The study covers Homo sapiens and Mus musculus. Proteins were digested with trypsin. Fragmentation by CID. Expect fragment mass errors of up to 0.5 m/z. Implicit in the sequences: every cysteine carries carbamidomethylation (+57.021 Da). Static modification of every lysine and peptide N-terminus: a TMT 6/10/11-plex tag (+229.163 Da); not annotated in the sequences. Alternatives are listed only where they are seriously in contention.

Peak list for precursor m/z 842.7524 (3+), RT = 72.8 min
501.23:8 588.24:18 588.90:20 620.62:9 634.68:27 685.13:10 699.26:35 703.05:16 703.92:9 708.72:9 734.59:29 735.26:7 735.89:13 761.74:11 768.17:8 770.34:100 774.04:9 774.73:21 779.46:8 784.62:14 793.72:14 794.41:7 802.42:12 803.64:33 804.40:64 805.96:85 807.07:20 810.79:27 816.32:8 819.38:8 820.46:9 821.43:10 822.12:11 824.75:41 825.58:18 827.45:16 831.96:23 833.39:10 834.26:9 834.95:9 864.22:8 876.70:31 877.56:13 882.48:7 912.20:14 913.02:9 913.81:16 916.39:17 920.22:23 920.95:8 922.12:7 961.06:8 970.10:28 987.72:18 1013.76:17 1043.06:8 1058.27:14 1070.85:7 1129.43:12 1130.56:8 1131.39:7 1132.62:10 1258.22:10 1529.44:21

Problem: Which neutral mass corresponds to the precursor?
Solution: Taking the proton mass 1.00728 off the m/z and then multiplying by 3 gives 2525.235 Da.

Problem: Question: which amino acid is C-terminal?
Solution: Arginine, R.

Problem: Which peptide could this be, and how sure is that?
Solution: SEQSNGSVLHEAAAAAADSPAGTR
Certainty: 99%

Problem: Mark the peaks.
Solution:
- b13++, 770.34
- b14++, 805.96
- y17++, 804.40
- b11++, 699.26
- y19++ or b16++, 876.70
- b18++, 970.10
- b10++, 634.68
- y6+, 588.24
- y10+, 916.39
- b19++, 1013.76
- y7+, 703.05
- y12+, 1058.27
- y13+, 1129.43
- y7+ iso1, 703.92
- y13+ iso1, 1130.56
- b18-H2O++, 961.06
- y5+, 501.23
- b12++, 735.26

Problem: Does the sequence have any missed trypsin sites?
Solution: No site was missed.

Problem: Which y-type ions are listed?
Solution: y5, y6, y7, y10, y12, y13 and y17.

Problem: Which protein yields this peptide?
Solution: Junctophilin-1 (Jph1, Q9ET80, Mus musculus), residues 168 to 191.